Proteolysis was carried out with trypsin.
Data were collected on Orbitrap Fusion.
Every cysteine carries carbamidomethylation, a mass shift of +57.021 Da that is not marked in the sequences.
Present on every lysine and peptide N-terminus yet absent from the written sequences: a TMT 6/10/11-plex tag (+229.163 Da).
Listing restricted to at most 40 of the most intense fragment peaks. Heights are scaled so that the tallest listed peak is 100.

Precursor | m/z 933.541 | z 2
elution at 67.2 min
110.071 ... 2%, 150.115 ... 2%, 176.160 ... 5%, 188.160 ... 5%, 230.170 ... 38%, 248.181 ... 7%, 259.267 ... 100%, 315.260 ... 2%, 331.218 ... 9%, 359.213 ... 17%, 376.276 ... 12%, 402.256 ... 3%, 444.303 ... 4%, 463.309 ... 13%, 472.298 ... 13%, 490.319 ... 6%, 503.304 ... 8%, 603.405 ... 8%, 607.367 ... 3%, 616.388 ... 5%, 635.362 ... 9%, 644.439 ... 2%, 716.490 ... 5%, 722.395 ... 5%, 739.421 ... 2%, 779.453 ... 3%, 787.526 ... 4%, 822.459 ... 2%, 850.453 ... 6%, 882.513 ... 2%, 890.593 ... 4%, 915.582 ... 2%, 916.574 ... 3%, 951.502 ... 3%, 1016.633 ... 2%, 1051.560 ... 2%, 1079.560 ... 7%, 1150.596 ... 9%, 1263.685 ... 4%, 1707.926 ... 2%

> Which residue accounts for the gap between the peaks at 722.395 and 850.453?
It works out to 128.058, which fits glutamine (Q) (residue mass 128.059).

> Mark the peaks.
230.170 tag ion
359.213 b1
472.298 b2
376.276 y1
331.218 a1
635.362 b3
1150.596 b8
603.405 y3
1079.560 b7
490.319 y2
850.453 b5
722.395 b4
716.490 y4
444.303 a2
1263.685 b9
787.526 y5
951.502 b6
607.367 a3
822.459 a5
1016.633 y7
1051.560 a7
915.582 y6

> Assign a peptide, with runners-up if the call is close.
ELYSQTQAILNK
Probability correct: 0.99

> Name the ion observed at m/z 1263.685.
The signal at m/z 1263.685 corresponds to b9, namely the first 9 residues (ELYSQTQAI), charge 1+.

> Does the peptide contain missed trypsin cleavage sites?
Missed cleavages: none.